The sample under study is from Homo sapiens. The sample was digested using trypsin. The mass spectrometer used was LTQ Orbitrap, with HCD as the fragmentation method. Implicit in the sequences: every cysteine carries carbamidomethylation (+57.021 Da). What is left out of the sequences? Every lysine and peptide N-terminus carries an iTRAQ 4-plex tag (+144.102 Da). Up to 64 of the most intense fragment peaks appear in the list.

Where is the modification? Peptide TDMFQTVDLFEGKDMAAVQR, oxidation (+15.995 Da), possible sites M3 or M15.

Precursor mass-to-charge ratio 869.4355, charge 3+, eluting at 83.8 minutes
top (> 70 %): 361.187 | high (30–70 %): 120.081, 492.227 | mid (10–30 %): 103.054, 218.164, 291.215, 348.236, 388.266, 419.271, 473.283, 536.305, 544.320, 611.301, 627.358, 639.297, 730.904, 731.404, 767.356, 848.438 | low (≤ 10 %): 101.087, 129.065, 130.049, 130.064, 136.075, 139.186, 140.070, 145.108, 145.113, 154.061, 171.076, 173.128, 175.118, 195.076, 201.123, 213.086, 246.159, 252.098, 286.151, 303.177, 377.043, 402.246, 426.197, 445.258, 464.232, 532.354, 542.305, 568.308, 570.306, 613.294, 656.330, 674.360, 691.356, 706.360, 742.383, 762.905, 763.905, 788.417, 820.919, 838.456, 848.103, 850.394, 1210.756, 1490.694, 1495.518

Take b3 at 492.227, b4 at 639.297 and b5 at 767.356: this evidence fits M15 and not M3. The position is M15, as in TDMFQTVDLFEGKDM(+15.99)AAVQR.

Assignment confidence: confident, 99%
Fragment annotation: {"120.081": "immonium F", "145.108": "whole tag", "173.128": "internal TV-CO", "175.118": "y1", "201.123": "internal TV", "218.164": "a1", "246.159": "b1", "286.151": "y2-NH3", "303.177": "y2", "361.187": "b2", "402.246": "y3", "464.232": "a3", "473.283": "y4", "492.227": "b3", "536.305": "y9-CH4SO^2", "544.320": "y5", "568.308": "y9^2", "611.301": "a4", "627.358": "y6-CH4SO", "639.297": "b4", "674.360": "y11-CH4SO^2", "691.356": "y6", "706.360": "y11^2", "730.904": "y12-CH4SO^2", "731.404": "y12-CH4SO^2 13C", "742.383": "y7-CH4SO", "762.905": "y12^2", "767.356": "b5", "848.103": "prec-CH4SO^3", "850.394": "b6-H2O"}